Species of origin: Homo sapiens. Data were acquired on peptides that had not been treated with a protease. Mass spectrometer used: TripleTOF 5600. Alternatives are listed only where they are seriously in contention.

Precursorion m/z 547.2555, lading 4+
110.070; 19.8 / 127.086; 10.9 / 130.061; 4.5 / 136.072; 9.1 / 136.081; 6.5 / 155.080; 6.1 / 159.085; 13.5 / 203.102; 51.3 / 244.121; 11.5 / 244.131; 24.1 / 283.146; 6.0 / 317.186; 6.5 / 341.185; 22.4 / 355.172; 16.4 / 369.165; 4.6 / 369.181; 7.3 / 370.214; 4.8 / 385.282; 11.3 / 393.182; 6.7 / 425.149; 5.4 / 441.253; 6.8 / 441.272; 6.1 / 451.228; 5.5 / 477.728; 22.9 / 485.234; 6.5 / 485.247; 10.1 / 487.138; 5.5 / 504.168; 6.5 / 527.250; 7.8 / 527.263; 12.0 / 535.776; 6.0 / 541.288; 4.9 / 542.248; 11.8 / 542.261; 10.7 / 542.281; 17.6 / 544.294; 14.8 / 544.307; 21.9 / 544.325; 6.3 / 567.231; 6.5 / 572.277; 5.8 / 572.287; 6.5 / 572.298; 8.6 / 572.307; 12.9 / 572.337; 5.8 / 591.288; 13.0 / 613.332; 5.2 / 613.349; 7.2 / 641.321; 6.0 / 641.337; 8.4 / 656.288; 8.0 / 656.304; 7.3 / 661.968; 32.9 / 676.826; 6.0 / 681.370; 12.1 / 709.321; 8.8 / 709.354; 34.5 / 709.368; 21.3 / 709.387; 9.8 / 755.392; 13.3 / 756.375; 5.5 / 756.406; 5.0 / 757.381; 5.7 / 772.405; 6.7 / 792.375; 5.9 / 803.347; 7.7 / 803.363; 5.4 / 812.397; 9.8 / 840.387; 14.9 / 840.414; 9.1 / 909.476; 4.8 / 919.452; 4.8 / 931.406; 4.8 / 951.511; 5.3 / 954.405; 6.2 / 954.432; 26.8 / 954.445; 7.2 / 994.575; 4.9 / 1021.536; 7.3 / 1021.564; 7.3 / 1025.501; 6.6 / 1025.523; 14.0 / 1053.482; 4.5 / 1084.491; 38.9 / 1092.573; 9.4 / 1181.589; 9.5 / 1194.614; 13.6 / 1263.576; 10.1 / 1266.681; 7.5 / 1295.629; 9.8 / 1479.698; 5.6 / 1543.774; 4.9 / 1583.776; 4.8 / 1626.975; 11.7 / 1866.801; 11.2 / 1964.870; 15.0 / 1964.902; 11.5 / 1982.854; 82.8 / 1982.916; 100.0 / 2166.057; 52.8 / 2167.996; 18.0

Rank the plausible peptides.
{"GRLNMHMNVQNGKWDSDPS": "99%"}

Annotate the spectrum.
Imm-H (110.07), y2 (203.10), b6++ (355.17), b4 (441.25), b8++ (477.73), internal WDSD (504.17), b9++ (527.26), a5 (544.31), y10++ (567.23), b5 (572.30), b10++ (591.29), b17+++ (661.97), b12++ (676.83), a6 (681.37), b6 (709.35), a7 (812.40), b7 (840.39), b8 (954.45), a9 (1025.52), b9 (1053.48), b10 (1181.59), b11 (1295.63)

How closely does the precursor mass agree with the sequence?
Against the calculated m/z of 547.2521, the error is +6.2 ppm.

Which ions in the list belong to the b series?
b4, b5, b6, b7, b8, b9, b10, b11, b12 and b17.

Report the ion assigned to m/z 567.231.
That's y10++ at m/z 567.231, in other words the last 10 residues (QNGKWDSDPS), charge 2+.

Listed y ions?
y2 and y10.